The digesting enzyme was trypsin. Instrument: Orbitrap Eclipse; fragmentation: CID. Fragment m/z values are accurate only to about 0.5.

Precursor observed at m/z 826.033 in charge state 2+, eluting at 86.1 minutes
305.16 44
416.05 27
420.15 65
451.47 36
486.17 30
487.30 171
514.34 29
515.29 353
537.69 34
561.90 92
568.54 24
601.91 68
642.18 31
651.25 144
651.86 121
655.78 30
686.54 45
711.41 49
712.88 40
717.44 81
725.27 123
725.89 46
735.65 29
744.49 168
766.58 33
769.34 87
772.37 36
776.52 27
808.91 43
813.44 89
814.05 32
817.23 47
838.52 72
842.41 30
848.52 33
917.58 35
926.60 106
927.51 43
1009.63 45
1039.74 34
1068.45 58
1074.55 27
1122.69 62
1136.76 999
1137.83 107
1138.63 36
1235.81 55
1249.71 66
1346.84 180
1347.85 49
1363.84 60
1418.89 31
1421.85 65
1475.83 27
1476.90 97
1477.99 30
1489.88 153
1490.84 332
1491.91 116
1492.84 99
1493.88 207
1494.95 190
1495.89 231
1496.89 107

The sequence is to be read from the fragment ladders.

Converting the precursor at m/z 826.033 (2+) to neutral mass gives 1650.051 Da.

y ions, from the C-terminus, starting at water plus a proton (19.018):
y ion 813.44: +794.42 = an unresolved gap
y ion 926.60: +113.16 = L/I
y ion 1039.74: +113.14 = L/I
y ion 1136.76: +97.02 = P
y ion 1249.71: +112.95 = L/I
Step from the last y ion to MH+: 401.35 = P with the terminal +304.21

b series from the N-terminal end, starting value H+ (1.007):
b2 515.29: +514.28 = possibly L/I + P, after taking off the terminal +304.21
b4 725.27: +209.98 = possibly L/I + P
b5 838.52: +113.25 = L/I
b7 1009.63: +171.11 = possibly G + N
b8 1122.69: +113.06 = L/I
b9 1235.81: +113.12 = L/I
b10 1363.84: +128.03 = Q
b11 1476.90: +113.06 = L/I
Last b -> MH+ - H2O (whole peptide): 156.15 = R

Together the steps give [+304.2071]-PLPLL{171.11}LLQLR, with each open stretch written as its mass. Read L as L or I.

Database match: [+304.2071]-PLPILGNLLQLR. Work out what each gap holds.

The gap of 171.11 is GN, calculated 171.064.
Whole peptide: calculated 1650.052 Da, measured 1650.051.

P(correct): 98%
Ion assignments: 487.30 [a2]; 515.29 [b2]; 725.27 [b4]; 813.44 [y7]; 838.52 [b5]; 926.60 [y8]; 927.51 [y8 iso1]; 1009.63 [b7]; 1039.74 [y9]; 1122.69 [b8]; 1136.76 [y10]; 1137.83 [y10 iso1]; 1235.81 [b9]; 1249.71 [y11]; 1346.84 [b10-NH3]; 1347.85 [b10-NH3 iso1]; 1363.84 [b10]; 1476.90 [b11]; 1477.99 [b11 iso1]